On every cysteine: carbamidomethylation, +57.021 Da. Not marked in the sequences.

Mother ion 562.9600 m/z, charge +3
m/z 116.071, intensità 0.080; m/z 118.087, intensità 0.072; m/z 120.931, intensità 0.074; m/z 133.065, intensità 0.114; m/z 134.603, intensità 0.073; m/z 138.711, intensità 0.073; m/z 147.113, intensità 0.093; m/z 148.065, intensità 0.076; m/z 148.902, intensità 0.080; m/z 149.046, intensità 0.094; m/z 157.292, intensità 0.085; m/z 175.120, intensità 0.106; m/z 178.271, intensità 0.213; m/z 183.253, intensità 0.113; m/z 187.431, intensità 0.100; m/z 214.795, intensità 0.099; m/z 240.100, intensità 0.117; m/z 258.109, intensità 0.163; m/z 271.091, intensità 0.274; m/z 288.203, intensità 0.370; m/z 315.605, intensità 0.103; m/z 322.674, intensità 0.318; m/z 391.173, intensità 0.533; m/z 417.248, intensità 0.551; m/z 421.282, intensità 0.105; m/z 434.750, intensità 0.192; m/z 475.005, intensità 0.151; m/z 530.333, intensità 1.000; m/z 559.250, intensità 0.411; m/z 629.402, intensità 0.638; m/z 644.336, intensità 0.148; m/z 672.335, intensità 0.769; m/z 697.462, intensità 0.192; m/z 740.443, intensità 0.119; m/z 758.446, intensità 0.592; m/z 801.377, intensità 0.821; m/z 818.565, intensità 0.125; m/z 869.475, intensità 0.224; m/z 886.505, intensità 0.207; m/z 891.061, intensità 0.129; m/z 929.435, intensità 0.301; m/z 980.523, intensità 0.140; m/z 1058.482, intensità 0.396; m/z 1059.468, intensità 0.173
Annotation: 175.120 is y1+ +R | 288.203 is y2+ +L | 417.248 is y3+ +E | 530.333 is y4+ +I | 629.402 is y5+ +V | 758.446 is y6+ +E | 886.505 is y7+ +Q | 559.250 is b5+ | 672.335 is b6+ +L | 801.377 is b7+ +E | 929.435 is b8+ +Q | 1058.482 is b9+ +E | 869.475 is y7-NH3+ | 434.750 is y7-H2O++ | 644.336 is a6+ | 240.100 is internal-EQ-H2O | 258.109 is internal-EQ
Possible peptides: {"SERDALEQEVIELR": "firm, 99%"}
PTMs: none; Precursor mass error: -0.2 ppm; Backbone bonds with an ion: 9 of 13; Source protein: Progesterone-induced-blocking factor 1 (PIBF1, Q8WXW3); Position in protein: 269-282; Order not fixed by the main ion series: S1-A5

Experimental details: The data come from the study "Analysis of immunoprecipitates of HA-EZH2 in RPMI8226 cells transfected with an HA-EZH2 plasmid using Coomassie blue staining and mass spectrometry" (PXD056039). The sample originates from Homo sapiens. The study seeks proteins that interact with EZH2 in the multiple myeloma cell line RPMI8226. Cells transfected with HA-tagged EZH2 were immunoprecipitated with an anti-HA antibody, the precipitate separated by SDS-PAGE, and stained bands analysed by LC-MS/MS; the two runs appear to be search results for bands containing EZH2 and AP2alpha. Proteolysis was carried out with trypsin. MS2 spectra: HCD, acquired on LTQ Orbitrap.